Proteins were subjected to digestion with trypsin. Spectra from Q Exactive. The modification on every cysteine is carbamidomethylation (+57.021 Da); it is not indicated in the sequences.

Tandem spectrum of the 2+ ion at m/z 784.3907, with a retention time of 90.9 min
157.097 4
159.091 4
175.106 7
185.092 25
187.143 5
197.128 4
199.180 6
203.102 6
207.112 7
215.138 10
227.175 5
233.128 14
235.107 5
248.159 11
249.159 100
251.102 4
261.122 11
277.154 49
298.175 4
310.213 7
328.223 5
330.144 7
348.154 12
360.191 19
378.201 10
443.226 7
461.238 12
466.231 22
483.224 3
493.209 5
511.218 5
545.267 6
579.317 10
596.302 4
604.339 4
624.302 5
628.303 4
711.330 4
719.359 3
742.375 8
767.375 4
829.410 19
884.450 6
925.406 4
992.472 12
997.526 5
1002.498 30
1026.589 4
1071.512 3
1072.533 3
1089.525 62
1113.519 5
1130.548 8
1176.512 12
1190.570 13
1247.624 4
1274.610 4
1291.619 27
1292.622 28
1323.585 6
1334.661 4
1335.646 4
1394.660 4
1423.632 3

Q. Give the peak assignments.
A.
248.16,y2
466.23,y4
579.32,y5
742.38,y6
829.41,y7
992.47,y8
1089.53,y9
545.27,y9++
1190.57,y10
1291.62,y11
277.15,b2
378.20,b3
1071.51,y9-H2O
360.19,b3-H2O
461.24,b4-H2O
249.16,a2
175.11,int. TT-CO
185.09,int. TT-H2O
187.14,int. LT-CO
197.13,int. LT-H2O
203.10,int. TT
215.14,int. LT
233.13,int. PY-CO
251.10,int. YS
261.12,int. PY
330.14,int. PYS-H2O
348.15,int. PYS
511.22,int. PYSY
624.30,int. PYSYL
711.33,int. PYSYLS
1292.62,y11 isotope

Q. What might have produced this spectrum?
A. YLTTPYSYLSMTK
Reliability: 99%
Alternative assignments: none found

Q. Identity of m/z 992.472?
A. mz=992.472; ion=y8; description=the last 8 residues (YSYLSMTK), charge 1+

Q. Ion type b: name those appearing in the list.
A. b2 and b3.

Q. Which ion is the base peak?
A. The peak at m/z 249.159 belongs to a2, i.e. the first 2 residues (YL), charge 1+, minus CO.

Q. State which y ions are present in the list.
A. y2, y4, y5, y6, y7, y8, y9, y10 and y11.